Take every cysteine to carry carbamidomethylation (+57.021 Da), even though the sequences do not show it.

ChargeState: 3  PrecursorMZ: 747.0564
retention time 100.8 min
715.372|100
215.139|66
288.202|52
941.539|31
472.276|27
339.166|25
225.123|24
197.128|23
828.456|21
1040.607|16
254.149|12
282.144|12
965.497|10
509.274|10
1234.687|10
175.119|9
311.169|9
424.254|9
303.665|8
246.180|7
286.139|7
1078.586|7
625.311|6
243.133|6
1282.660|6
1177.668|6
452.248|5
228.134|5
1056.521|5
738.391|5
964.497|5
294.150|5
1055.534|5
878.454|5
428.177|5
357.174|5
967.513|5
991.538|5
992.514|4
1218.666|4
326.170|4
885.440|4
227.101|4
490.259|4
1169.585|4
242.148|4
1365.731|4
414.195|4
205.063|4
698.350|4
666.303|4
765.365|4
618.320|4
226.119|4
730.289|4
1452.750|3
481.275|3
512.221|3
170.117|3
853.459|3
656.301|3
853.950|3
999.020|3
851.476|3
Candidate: EIGGLGM(ox)LSMGHVLIPQSDLR - 50%; alternatively ELGGLGM(ox)LSMGHVLIPQSDLR - 50%
Observed mass: 2238.147 Da
Ion assignments (top candidate): 175.119 is y1, 205.063 is int GM(ox), 215.139 is a2, 225.123 is b2-H2O, 226.119 is int PQ, 228.134 is int IGG, 243.133 is b2, 282.144 is b3-H2O, 288.202 is y2, 339.166 is b4-H2O, 357.174 is b4, 428.177 is int PQSD, 452.248 is b5-H2O, 490.259 is y4, 509.274 is b6-H2O, 618.320 is y5, 656.301 is b7-H2O, 698.350 is y6-NH3, 715.372 is y6, 828.456 is y7, 941.539 is y8, 999.020 is y19^2, 1040.607 is y9, 1177.668 is y10, 1234.687 is y11, 1365.731 is y12, 1452.750 is y13

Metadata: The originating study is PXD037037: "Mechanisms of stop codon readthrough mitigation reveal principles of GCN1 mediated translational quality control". The study's record names Caenorhabditis elegans and Homo sapiens. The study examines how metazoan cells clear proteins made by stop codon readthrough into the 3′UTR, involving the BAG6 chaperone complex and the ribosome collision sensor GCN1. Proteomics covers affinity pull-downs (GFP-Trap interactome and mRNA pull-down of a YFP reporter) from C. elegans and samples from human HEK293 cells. Proteins were subjected to digestion with trypsin. Spectra from Q Exactive HF, fragmentation method HCD.